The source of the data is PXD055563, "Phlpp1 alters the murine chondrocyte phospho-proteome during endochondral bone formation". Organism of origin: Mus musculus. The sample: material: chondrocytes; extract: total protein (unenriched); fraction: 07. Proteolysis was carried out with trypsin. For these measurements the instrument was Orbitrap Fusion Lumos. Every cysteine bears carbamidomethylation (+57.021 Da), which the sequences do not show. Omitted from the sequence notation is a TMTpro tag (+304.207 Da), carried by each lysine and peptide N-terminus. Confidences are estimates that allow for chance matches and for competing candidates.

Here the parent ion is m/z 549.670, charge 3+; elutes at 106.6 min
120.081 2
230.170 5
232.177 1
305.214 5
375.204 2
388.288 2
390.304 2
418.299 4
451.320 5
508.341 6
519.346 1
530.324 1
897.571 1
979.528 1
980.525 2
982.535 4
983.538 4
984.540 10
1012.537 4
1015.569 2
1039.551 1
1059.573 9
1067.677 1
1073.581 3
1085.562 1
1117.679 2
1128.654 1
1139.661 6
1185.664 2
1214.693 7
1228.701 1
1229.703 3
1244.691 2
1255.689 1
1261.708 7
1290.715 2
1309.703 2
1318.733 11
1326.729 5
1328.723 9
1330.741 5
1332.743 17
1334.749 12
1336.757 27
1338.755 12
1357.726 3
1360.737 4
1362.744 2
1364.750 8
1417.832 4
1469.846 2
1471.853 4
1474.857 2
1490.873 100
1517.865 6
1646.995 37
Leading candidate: LTLSALVDGK + a sodium ion in place of a proton (+21.982 Da) (site open) (prob. 40%)
Precursor neutral mass: 1645.988 Da
Ions assigned:
mz,ion
451.320,y1
508.341,y2
1015.569,y7
1128.654,y8
1229.703,y9
418.299,b1
519.346,b2
1139.661,b8
390.304,a1
1646.995,precursor
305.214,intact tag